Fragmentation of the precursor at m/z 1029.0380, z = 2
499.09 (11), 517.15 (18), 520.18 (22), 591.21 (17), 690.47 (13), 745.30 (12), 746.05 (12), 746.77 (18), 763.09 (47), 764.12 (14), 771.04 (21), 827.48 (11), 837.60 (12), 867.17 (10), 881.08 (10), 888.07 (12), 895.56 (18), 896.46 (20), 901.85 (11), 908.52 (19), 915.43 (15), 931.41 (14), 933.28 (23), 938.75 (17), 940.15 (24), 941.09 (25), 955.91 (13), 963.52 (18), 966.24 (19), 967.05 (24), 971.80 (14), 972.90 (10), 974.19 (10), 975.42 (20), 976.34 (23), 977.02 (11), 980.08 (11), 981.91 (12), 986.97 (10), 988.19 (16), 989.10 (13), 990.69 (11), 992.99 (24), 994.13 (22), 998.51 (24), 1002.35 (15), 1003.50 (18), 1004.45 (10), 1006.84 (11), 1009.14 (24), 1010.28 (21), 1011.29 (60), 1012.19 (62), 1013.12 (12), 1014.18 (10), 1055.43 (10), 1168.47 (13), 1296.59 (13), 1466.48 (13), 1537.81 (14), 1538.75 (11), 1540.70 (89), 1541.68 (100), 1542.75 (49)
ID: GSSDGLPFQLFAFVAPYIK (99%)
Modified residues: none
Elemental formula: C100H145N21O26
Monoisotopic mass: 2056.0670 Da
Error: -2.7 ppm
What each peak is: 499.09 = b6-H2O; 517.15 = b6; 520.18 = y4; 591.21 = y5; 690.47 = y6; 771.04 = y13++; 827.48 = y14++; 837.60 = y7; 908.52 = y8; 1002.35 = b10; 1055.43 = y9; 1168.47 = y10; 1296.59 = y11; 1466.48 = b14; 1537.81 = b15; 1538.75 = b15 isotope; 1540.70 = y13; 1541.68 = y13 isotope

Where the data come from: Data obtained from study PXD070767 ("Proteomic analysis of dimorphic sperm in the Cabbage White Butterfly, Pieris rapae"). The material is from Pieris rapae rapae. Digestion: trypsin. How were the spectra acquired? On Orbitrap Fusion Lumos, using CID. Fragment tolerance: 0.5 m/z.